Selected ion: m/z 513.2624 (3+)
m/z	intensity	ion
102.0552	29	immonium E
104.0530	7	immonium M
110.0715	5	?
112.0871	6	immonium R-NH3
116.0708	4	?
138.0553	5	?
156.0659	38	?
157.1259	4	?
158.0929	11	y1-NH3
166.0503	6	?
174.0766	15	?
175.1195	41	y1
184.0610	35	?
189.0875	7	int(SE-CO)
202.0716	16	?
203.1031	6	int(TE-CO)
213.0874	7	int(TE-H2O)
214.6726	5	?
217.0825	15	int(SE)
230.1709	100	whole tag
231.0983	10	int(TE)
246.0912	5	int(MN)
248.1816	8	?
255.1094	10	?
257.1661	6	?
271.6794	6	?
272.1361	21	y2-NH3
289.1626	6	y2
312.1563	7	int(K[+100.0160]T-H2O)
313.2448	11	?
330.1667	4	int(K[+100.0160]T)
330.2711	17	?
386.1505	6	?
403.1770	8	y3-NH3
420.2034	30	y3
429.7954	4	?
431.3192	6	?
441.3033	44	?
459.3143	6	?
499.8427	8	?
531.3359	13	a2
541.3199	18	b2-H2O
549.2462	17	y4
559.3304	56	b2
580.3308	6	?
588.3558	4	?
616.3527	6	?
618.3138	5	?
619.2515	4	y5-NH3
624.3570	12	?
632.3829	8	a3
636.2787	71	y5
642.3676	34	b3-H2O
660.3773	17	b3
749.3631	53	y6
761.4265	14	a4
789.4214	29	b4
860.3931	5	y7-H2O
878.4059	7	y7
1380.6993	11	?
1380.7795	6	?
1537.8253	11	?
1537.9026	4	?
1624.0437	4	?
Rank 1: [+229.1629]-TK[+100.0160]TEISEMNR
How sure: 90%
Other possibilities: n/a
PTMs: a TMT 6/10/11-plex tag on the N-terminus and succinylation on K2
Monoisotopic mass: 1536.7657 Da
Intensity explained: 67%
Bonds covered: 8 of 9
From protein: Keratin, type II cytoskeletal 8 (KRT8, P05787)
Position in protein: 303-312
Measured neutral mass: 1536.765 Da
Order taken from the database: T1-K2

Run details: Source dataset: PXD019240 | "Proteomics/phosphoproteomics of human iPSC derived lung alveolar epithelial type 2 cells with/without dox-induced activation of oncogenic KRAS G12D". Source species: Homo sapiens. The sample: strain: iPSC line with NKX2-1 GFP and SFTPC tdTomato reporters; material: iPSC-derived alveolar epithelial type 2 cells; genotype: doxycycline-inducible KRAS G12D in AAVS1; extract: whole proteome; tmt mix: doxycycline vs vehicle. Proteins were digested with trypsin. Data acquired on Q Exactive HF-X. Fragments with a clear isotope pattern were recalculated as singly charged ions.